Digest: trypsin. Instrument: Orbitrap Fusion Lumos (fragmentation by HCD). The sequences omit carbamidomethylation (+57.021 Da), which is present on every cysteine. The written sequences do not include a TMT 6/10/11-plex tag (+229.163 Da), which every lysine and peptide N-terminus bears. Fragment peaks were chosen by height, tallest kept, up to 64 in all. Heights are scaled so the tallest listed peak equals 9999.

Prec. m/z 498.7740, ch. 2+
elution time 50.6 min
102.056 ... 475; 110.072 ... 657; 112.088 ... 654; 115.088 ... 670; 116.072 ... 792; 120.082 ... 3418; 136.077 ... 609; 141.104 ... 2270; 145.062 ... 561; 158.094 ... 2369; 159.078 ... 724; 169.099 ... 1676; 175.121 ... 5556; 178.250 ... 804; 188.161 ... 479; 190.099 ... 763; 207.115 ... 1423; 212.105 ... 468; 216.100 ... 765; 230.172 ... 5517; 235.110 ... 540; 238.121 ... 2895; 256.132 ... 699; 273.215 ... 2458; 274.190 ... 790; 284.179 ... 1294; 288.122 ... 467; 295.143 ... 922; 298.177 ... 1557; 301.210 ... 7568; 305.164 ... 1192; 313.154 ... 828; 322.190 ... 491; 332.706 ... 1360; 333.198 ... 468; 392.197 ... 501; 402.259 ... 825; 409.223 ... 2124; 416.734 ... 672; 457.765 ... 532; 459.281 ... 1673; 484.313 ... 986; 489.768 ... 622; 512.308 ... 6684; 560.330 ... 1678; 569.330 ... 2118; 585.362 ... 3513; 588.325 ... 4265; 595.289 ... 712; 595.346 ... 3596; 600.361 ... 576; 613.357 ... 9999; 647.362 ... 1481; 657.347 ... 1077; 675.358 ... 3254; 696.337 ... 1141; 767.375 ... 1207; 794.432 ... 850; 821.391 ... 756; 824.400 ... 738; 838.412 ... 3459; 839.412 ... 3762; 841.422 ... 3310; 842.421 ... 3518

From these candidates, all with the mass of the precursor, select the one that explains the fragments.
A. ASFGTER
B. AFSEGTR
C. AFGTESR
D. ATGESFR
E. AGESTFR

Answer: D (ATGESFR). A count of matched b and y ions gives 3 for A, 3 for B, 3 for C, 10 for D and 5 for E.

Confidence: very high
Peak annotations: 102.056 (immonium E), 112.088 (immonium R-NH3), 120.082 (immonium F), 158.094 (y(1)-NH3), 175.121 (y(1)), 230.172 (intact tag), 273.215 (a(1)), 288.122 (int. TGE), 301.210 (b(1)), 305.164 (y(2)-NH3), 322.190 (y(2)), 392.197 (y(3)-NH3), 402.259 (b(2)), 409.223 (y(3)), 459.281 (b(3)), 489.768 (parent-H2O++), 560.330 (a(4)), 588.325 (b(4)), 595.289 (y(5)), 647.362 (a(5)), 657.347 (b(5)-H2O), 675.358 (b(5)), 696.337 (y(6))